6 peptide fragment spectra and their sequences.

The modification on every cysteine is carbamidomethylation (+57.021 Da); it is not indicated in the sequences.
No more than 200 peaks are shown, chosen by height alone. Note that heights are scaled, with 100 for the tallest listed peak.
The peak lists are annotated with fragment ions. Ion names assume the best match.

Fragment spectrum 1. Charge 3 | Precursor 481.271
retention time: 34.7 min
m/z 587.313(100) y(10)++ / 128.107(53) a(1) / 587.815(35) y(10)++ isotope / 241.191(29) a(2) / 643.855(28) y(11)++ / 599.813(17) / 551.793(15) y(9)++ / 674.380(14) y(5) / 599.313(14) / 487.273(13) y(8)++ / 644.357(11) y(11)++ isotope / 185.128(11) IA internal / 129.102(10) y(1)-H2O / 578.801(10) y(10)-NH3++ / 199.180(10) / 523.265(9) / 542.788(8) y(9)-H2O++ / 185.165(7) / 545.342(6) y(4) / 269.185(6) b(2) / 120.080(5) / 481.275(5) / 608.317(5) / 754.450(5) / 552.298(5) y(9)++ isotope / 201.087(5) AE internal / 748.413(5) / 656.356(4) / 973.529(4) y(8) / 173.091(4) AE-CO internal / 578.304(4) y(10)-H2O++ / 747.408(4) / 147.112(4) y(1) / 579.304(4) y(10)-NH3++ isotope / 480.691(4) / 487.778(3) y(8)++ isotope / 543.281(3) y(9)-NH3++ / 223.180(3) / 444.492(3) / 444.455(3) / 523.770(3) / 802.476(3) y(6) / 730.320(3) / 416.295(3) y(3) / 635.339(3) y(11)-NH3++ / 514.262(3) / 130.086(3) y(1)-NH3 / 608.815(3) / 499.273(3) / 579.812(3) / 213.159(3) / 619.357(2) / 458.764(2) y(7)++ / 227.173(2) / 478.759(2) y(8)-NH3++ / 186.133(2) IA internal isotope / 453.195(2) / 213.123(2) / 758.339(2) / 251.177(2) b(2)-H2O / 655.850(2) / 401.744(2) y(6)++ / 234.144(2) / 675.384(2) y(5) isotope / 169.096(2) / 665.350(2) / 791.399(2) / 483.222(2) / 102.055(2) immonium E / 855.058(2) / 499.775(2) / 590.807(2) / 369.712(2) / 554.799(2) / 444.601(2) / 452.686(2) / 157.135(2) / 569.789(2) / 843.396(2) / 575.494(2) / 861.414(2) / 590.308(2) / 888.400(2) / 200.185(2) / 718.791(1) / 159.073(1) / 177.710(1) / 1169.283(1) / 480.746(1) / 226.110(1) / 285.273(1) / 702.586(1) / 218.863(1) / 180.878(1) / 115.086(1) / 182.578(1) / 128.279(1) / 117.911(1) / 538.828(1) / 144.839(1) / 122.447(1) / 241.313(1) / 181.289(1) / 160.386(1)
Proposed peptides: {"[Acetyl]-LIAEGNKEELRK": "99%"}

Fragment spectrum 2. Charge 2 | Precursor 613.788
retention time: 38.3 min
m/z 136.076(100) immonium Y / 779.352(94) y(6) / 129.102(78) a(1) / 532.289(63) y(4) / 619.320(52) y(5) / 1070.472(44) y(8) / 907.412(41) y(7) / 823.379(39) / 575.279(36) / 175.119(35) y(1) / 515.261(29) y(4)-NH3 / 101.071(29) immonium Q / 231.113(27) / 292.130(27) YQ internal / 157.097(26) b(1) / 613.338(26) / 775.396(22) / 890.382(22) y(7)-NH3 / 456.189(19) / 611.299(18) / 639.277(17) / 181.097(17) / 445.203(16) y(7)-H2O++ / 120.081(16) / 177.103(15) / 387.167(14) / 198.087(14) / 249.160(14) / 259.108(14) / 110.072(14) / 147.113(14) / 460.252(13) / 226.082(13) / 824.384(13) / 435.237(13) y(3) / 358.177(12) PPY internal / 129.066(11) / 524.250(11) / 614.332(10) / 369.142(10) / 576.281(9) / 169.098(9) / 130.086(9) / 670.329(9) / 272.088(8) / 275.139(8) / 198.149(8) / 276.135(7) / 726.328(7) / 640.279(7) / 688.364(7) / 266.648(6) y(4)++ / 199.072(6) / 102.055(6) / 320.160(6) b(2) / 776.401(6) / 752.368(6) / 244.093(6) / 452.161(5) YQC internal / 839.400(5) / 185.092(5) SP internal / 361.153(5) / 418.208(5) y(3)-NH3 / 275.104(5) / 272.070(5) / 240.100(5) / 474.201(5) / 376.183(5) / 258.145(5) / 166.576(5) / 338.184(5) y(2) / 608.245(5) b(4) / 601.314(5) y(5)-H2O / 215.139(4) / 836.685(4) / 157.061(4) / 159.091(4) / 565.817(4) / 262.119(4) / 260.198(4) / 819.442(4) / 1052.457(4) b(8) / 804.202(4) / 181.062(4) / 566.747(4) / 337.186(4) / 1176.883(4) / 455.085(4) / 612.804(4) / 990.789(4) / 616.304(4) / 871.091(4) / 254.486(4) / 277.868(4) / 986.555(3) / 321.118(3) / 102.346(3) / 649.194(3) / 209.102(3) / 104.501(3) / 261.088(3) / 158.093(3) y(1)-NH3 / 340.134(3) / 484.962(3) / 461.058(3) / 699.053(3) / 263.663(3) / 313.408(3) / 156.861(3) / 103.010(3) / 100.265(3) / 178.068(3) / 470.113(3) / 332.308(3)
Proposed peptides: {"[Carbamyl]-IYQCSPPYR": "99%"}

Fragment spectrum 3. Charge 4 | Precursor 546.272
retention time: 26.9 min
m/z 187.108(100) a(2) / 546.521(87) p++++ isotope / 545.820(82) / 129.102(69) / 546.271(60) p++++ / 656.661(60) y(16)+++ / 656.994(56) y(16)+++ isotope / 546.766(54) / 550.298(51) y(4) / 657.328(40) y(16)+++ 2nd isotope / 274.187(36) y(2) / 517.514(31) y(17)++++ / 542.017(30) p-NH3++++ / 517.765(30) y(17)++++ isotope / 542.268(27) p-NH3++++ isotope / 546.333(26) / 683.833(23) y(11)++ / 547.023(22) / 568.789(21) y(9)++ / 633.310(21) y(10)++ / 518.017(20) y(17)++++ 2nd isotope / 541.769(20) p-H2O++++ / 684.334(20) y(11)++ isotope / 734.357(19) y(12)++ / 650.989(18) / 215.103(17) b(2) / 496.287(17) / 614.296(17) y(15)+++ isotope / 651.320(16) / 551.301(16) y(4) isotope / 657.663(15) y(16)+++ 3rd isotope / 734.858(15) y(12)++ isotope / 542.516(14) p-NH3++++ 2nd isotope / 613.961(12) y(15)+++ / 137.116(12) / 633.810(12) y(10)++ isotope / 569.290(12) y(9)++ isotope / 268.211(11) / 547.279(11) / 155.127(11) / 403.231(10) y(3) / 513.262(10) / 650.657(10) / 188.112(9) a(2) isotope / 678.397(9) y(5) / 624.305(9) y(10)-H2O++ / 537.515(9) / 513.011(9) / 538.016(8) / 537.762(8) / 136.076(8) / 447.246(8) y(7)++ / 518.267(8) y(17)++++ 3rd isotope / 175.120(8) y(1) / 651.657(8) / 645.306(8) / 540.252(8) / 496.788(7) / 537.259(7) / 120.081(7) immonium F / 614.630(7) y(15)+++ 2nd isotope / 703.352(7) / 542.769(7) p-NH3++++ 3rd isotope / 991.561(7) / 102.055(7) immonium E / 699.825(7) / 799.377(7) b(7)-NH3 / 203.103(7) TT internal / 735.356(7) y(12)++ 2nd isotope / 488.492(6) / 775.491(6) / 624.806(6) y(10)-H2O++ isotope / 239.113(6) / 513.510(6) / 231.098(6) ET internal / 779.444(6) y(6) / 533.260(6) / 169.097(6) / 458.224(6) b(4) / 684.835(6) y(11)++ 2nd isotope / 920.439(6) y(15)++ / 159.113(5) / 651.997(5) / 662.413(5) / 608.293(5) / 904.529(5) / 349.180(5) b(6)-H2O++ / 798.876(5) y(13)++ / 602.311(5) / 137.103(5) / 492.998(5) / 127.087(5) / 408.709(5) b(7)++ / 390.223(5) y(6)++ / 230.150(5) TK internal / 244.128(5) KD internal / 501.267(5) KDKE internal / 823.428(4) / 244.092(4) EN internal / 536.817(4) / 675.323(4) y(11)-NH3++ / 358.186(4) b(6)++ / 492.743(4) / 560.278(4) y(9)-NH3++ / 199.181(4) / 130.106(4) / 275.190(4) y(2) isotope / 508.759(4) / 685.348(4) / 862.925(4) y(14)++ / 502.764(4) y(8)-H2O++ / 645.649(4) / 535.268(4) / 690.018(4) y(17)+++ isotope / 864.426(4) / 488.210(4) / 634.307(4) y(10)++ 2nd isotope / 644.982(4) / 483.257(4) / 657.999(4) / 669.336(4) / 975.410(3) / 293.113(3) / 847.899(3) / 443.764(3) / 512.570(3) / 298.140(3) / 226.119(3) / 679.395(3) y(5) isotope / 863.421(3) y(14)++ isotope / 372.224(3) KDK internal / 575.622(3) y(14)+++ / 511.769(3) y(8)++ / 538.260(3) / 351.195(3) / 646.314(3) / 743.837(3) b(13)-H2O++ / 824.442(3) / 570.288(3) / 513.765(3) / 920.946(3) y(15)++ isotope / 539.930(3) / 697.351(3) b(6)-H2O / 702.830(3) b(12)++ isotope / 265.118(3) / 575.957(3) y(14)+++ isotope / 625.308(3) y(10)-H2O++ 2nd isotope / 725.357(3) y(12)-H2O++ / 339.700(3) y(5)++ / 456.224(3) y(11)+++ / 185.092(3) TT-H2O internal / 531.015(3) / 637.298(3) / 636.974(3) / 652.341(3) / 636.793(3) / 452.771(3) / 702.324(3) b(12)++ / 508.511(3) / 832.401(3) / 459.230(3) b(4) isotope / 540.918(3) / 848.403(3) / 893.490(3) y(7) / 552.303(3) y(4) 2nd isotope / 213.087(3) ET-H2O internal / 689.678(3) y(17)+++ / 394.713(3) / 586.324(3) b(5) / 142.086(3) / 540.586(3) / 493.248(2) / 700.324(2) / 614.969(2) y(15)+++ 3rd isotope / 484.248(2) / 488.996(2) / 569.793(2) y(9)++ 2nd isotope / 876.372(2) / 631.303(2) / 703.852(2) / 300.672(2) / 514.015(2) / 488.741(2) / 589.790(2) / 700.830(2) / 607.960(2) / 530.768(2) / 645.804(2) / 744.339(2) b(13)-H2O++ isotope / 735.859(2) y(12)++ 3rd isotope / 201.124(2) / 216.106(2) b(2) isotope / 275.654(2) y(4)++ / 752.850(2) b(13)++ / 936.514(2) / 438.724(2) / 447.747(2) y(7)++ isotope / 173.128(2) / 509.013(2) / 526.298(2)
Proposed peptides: {"DVKDKETTENENTKFEVR": "99%"}

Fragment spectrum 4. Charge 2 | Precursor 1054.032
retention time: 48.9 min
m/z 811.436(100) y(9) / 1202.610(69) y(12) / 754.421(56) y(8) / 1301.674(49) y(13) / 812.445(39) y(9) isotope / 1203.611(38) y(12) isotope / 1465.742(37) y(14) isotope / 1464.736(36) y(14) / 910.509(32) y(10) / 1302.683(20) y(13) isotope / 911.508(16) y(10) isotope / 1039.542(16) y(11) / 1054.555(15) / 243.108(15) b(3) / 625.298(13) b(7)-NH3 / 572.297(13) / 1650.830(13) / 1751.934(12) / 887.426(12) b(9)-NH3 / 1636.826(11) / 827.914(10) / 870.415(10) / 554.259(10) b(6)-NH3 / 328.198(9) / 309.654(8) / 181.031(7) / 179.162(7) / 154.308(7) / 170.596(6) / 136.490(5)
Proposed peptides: {"AGNLTNAYVYEVGPGPGGITR at M+1": "90%"}

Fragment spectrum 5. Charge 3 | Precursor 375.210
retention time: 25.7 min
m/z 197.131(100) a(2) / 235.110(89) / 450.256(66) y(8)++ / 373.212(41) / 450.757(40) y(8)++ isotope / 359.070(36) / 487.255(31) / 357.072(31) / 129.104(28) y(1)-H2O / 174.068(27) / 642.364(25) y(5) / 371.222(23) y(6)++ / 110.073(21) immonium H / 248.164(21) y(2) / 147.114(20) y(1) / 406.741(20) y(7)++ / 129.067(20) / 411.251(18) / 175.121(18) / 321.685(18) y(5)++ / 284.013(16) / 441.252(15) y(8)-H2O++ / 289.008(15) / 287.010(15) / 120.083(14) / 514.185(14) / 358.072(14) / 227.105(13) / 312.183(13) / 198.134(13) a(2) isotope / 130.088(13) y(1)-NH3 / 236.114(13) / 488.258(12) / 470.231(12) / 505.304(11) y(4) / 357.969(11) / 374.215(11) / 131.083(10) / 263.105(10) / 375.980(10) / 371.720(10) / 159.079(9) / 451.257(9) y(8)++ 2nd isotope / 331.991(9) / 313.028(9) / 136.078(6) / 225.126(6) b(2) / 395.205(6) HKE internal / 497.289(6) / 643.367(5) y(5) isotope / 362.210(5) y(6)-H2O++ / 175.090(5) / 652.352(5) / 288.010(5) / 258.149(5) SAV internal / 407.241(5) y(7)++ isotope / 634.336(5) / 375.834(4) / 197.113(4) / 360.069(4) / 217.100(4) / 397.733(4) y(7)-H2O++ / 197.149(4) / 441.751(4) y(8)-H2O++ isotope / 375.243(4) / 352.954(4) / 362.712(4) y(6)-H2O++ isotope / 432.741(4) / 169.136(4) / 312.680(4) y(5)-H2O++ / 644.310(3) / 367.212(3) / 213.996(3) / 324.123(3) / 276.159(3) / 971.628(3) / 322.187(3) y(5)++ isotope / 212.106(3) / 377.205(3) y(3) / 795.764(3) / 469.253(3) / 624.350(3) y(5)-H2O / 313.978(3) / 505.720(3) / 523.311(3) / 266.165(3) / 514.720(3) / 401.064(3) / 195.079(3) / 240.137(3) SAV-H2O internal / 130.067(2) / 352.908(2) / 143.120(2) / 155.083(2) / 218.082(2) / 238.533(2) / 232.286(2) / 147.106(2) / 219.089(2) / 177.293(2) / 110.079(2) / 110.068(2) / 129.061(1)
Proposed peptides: {"[Gln->pyro-Glu]-QISAVHKETK": "99%"}

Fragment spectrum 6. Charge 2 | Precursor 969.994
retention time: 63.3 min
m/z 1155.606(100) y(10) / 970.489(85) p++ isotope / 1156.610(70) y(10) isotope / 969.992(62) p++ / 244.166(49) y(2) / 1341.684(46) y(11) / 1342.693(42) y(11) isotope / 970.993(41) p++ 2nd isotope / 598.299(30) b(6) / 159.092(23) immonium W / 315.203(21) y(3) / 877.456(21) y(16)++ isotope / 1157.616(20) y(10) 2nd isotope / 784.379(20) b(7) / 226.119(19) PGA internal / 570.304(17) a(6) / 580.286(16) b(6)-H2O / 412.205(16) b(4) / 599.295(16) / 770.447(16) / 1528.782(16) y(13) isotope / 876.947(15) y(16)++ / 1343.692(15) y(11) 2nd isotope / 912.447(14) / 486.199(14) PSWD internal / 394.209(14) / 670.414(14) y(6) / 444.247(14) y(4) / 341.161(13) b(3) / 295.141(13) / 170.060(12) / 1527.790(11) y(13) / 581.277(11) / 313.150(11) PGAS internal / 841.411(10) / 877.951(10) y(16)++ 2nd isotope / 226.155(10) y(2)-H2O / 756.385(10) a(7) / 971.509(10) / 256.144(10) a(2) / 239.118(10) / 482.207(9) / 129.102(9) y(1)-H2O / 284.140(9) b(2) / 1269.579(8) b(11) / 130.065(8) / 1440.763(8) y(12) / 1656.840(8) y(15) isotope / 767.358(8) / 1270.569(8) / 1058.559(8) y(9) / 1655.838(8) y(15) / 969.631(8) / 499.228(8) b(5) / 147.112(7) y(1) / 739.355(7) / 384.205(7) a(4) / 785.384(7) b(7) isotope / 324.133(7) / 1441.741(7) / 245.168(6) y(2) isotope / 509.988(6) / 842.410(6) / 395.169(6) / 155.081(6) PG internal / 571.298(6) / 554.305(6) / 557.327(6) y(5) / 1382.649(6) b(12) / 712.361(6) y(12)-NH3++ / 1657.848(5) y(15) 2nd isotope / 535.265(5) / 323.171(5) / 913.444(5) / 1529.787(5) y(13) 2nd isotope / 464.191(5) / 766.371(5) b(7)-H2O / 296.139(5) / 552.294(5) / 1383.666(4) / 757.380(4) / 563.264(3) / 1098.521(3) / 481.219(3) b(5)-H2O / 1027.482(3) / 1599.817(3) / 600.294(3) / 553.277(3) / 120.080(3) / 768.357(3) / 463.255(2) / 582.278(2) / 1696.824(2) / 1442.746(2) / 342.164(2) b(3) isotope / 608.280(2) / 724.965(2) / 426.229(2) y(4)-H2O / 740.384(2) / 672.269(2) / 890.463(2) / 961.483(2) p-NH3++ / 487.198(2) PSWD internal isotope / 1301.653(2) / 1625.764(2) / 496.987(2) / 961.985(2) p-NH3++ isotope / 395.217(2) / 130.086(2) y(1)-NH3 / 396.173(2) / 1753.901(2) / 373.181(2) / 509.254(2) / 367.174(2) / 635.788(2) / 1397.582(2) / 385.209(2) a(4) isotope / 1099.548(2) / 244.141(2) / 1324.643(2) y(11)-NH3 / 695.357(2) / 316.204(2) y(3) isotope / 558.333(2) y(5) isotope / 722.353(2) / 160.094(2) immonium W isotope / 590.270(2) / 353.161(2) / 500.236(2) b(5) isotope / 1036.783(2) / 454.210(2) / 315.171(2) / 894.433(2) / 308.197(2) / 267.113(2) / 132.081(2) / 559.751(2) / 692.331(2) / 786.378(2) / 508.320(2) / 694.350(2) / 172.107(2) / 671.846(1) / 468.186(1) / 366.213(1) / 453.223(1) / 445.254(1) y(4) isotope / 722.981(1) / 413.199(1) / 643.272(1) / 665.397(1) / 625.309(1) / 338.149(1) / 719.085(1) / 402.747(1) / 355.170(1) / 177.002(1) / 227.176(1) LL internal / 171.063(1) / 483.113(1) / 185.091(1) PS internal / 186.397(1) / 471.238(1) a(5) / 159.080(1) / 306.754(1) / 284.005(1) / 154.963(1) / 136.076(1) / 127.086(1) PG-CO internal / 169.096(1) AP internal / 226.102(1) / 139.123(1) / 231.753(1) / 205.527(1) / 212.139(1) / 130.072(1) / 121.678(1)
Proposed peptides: {"WPGASVWPSWDLLEAPK": "99%"}

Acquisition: Source species: Homo sapiens. The protease here was trypsin. Fragmentation by HCD.